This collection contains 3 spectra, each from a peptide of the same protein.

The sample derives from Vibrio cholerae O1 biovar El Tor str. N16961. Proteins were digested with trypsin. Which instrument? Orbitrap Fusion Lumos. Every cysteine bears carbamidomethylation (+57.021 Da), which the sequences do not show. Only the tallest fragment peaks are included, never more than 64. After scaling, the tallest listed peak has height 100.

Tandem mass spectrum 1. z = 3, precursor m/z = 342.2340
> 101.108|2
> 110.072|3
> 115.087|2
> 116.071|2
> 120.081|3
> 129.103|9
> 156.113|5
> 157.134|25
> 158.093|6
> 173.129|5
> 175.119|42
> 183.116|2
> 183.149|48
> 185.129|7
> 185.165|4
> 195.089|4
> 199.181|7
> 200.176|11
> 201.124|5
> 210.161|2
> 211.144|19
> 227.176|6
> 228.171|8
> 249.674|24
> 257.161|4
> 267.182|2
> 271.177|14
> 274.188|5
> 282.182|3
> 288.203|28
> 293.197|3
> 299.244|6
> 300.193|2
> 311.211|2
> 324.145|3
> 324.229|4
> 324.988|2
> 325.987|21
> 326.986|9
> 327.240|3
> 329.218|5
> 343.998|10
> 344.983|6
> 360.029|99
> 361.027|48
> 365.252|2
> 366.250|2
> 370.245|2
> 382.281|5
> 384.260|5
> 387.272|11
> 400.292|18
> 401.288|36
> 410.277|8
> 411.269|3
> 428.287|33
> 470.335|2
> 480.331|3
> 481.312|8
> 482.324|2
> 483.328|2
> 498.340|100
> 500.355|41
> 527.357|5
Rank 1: KVTVVPILR
Conf.: 0.99
Fragment annotation: 175.12 -> y1; 288.20 -> y2; 401.29 -> y3; 498.34 -> y4; 249.67 -> y4²⁺; 228.17 -> b2; 329.22 -> b3; 428.29 -> b4; 527.36 -> b5; 158.09 -> y1-NH3; 271.18 -> y2-NH3; 384.26 -> y3-NH3; 480.33 -> y4-H2O; 481.31 -> y4-NH3; 210.16 -> b2-H2O; 211.14 -> b2-NH3; 311.21 -> b3-H2O; 410.28 -> b4-H2O; 101.11 -> a1; 200.18 -> a2; 400.29 -> a4; 173.13 -> internal-VT-CO; 199.18 -> internal-IL-CO; 201.12 -> internal-VT; 227.18 -> internal-IL; 282.18 -> internal-VTV-H2O; 300.19 -> internal-VTV; 324.23 -> internal-PIL

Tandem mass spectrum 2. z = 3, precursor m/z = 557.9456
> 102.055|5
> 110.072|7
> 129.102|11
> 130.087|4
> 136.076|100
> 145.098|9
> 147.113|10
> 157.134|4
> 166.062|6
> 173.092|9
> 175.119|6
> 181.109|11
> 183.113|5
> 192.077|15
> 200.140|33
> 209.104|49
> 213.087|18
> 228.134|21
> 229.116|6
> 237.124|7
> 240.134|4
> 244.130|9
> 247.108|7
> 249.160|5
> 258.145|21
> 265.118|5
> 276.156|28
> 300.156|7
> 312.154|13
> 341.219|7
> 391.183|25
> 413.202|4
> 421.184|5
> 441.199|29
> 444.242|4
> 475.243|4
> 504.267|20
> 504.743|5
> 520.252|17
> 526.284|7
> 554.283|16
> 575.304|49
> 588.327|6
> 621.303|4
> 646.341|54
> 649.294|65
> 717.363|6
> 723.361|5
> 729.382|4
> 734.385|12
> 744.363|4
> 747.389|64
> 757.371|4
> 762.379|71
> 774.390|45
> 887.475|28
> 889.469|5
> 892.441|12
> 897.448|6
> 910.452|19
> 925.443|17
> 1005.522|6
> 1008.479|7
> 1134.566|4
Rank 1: AHPDVELYTAAIDEK
Conf.: 0.99
Fragment annotation: 147.11 -> y1; 276.16 -> y2; 391.18 -> y3; 504.27 -> y4; 575.30 -> y5; 646.34 -> y6; 747.39 -> y7; 910.45 -> y8; 209.10 -> b2; 421.18 -> b4; 520.25 -> b5; 649.29 -> b6; 762.38 -> b7; 925.44 -> b8; 129.10 -> y1-H2O; 130.09 -> y1-NH3; 258.15 -> y2-H2O; 729.38 -> y7-H2O; 892.44 -> y8-H2O; 1005.52 -> y9-H2O; 1134.57 -> y10-H2O; 723.36 -> y13-H2O²⁺; 744.36 -> b7-H2O; 1008.48 -> b9-H2O; 504.74 -> b9-H2O²⁺; 181.11 -> a2; 621.30 -> a6; 734.39 -> a7; 897.45 -> a8; 145.10 -> internal-TA-CO; 173.09 -> internal-TA; 213.09 -> internal-PD; 229.12 -> internal-VE; 237.12 -> internal-YT-CO; 244.13 -> internal-TAA; 247.11 -> internal-YT-H2O; 265.12 -> internal-YT; 300.16 -> internal-AID; 312.15 -> internal-PDV; 441.20 -> internal-PDVE; 554.28 -> internal-PDVEL; 102.06 -> immonium E; 110.07 -> immonium H; 136.08 -> immonium Y

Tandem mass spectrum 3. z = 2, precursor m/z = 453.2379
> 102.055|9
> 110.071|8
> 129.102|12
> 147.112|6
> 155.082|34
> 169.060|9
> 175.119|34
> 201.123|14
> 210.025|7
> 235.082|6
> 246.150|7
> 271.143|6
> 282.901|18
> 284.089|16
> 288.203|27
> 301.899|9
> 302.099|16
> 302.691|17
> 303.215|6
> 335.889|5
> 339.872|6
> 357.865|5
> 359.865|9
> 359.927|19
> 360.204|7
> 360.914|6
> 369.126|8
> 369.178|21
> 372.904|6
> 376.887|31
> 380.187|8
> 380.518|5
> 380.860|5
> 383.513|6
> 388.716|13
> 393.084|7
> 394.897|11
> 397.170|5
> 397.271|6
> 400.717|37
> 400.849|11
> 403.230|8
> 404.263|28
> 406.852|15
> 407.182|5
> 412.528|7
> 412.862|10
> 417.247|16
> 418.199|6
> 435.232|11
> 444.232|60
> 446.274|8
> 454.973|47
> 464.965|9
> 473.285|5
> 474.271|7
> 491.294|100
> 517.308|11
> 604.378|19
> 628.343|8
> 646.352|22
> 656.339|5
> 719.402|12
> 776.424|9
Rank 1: EGDISTKR
Conf.: 0.99
Fragment annotation: 175.12 -> y1; 303.22 -> y2; 404.26 -> y3; 491.29 -> y4; 246.15 -> y4²⁺; 604.38 -> y5; 302.69 -> y5²⁺; 719.40 -> y6; 360.20 -> y6²⁺; 776.42 -> y7; 388.72 -> y7²⁺; 302.10 -> b3; 473.29 -> y4-H2O; 474.27 -> y4-NH3; 169.06 -> b2-H2O; 284.09 -> b3-H2O; 397.17 -> b4-H2O; 102.06 -> a1; 444.23 -> precursor-H2O²⁺; 201.12 -> internal-IS

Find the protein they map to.
Uracil phosphoribosyltransferase (upp, Q9KPY7).

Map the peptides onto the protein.
EGDISTKR (20-27), KVTVVPILR (70-78), AHPDVELYTAAIDEK (172-186).

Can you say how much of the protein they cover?
32 of 208 residues; coverage 15%.